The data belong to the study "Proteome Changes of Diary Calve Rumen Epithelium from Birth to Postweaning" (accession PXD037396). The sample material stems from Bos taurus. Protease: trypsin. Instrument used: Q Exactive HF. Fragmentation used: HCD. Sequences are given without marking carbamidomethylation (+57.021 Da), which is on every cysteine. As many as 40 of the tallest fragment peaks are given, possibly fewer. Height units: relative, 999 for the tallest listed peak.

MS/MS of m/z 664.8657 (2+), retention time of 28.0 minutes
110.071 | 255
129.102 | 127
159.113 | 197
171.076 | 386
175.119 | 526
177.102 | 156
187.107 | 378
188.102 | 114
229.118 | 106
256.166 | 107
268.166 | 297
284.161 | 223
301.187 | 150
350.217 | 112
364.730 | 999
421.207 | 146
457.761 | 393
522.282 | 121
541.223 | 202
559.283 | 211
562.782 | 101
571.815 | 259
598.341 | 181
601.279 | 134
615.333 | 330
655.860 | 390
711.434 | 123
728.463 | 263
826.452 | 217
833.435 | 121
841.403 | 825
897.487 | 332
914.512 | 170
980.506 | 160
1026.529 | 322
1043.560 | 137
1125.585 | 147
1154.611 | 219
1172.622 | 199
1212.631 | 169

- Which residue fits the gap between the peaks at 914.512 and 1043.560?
  Measured gap 129.048 versus residue mass 129.043: a match to glutamate (E).

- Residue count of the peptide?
  12 residues.

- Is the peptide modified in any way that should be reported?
  None to report.

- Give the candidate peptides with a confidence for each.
  VSVEADINGLRR
Confidence: 0.99
Competing matches: n/a

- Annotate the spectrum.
  159.113 a2, 175.119 y1, 187.107 b2, 229.118 internal VE, 268.166 b3-H2O, 364.730 y6^2+, 457.761 y8^2+, 522.282 y9^2+, 571.815 y10^2+, 598.341 y5-NH3, 601.279 b6, 615.333 y11^2+, 655.860 prec-H2O^2+, 711.434 y6-NH3, 826.452 y7-NH3, 897.487 y8-NH3, 914.512 y8, 980.506 b10-H2O, 1026.529 y9-NH3, 1043.560 y9, 1125.585 y10-NH3, 1154.611 b11, 1212.631 y11-NH3

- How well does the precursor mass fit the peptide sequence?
  That is an error of -3.0 ppm, since the calculated m/z is 664.8677.